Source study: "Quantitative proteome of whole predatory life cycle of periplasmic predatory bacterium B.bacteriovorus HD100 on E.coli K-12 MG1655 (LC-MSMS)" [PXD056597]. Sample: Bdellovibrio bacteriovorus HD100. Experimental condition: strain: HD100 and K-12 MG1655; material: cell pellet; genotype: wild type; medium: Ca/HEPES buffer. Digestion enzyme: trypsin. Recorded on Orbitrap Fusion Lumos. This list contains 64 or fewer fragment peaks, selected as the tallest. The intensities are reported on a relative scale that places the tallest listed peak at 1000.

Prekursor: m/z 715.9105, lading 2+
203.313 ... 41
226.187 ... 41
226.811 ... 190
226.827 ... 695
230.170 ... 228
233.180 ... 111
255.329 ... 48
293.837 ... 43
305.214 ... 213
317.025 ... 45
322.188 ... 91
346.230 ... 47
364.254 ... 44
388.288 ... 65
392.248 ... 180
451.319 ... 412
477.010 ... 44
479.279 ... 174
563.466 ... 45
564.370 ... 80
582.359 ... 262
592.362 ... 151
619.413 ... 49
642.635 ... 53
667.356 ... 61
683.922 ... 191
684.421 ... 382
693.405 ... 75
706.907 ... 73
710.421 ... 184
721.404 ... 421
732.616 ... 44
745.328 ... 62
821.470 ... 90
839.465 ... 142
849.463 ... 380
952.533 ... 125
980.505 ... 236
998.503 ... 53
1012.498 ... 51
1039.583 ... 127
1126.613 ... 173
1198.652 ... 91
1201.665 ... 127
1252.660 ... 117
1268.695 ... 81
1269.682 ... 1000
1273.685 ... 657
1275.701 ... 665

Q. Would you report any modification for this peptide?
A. Yes. On the peptide: a TMTpro tag on the N-terminus and a TMTpro tag on K7.

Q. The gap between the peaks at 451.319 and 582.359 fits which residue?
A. gap=131.040; residue=methionine (M); residue mass=131.040

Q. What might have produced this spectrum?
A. [+304.2071]-SSLEQMK[+304.2071]
Match confidence: 99%

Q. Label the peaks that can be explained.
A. 305.21 (intact tag), 364.25 (a1), 392.25 (b1), 451.32 (y1), 479.28 (b2), 564.37 (a3), 582.36 (y2), 592.36 (b3), 693.41 (a4), 706.91 (p-18^2), 710.42 (y3), 721.40 (b4), 821.47 (a5), 839.47 (y4), 849.46 (b5), 980.51 (b6), 1039.58 (y6)

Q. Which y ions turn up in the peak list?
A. y1, y2, y3, y4 and y6.